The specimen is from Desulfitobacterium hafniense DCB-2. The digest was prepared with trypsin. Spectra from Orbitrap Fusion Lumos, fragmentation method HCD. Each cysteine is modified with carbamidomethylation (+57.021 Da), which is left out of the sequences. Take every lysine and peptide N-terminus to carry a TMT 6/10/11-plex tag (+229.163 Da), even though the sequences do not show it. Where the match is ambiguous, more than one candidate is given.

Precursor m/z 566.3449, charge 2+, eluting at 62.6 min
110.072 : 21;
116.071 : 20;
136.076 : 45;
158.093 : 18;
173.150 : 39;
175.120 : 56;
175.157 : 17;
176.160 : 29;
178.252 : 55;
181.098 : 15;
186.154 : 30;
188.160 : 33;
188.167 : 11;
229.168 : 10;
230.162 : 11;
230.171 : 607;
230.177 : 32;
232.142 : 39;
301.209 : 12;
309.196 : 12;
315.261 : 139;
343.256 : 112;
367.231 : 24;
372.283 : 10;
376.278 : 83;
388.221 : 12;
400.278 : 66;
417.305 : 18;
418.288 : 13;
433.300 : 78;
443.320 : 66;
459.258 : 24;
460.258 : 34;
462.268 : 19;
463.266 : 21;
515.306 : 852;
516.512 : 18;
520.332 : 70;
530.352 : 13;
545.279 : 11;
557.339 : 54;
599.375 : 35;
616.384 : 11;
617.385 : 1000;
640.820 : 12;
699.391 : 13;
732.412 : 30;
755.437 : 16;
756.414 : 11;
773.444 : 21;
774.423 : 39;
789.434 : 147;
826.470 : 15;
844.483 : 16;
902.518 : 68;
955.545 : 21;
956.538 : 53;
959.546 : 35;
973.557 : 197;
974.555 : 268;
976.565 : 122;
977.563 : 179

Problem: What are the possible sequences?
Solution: IGDPSGK, 99%

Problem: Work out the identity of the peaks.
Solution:
230.171 → tag ion
309.196 → y4(2+)
315.261 → a1
343.256 → b1
372.283 → a2
376.278 → y1
400.278 → b2
433.300 → y2
515.306 → b3
520.332 → y3
557.339 → p-18(2+)
599.375 → y4-18
617.385 → y4
699.391 → b5
732.412 → y5
756.414 → b6
789.434 → y6